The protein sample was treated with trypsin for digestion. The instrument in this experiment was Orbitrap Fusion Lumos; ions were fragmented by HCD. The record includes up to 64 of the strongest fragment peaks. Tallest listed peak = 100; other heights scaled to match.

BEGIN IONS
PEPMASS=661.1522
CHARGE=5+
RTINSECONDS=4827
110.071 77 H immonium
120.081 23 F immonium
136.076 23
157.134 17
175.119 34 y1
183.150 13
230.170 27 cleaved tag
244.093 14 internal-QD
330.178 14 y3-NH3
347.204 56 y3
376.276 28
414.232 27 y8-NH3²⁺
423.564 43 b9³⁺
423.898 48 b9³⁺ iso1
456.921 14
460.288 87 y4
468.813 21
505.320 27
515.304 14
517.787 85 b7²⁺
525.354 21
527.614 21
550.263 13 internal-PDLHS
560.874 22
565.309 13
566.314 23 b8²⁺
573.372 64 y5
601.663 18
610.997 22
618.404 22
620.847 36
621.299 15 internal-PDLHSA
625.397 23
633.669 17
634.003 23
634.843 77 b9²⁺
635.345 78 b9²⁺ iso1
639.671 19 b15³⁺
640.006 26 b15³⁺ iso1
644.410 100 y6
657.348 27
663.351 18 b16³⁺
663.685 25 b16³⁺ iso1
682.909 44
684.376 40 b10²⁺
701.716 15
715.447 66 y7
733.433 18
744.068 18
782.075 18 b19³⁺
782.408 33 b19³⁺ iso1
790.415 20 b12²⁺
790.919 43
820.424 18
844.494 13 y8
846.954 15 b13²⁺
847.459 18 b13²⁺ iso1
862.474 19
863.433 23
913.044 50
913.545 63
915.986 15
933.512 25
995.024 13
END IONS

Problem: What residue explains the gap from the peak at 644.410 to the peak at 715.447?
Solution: It works out to 71.037, which fits alanine (A) (residue mass 71.037).

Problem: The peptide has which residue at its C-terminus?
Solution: It is arginine (R).

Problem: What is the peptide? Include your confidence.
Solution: [+229.1629]-REFMLAGPHVPDLHSAIQDNEAALLATR - 99%

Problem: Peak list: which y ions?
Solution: y1, y3, y4, y5, y6, y7 and y8.

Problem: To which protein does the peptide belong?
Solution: Dihydroorotase, multifunctional complex type (Synpcc7942_0488, Q31QZ9), residues 189 to 216.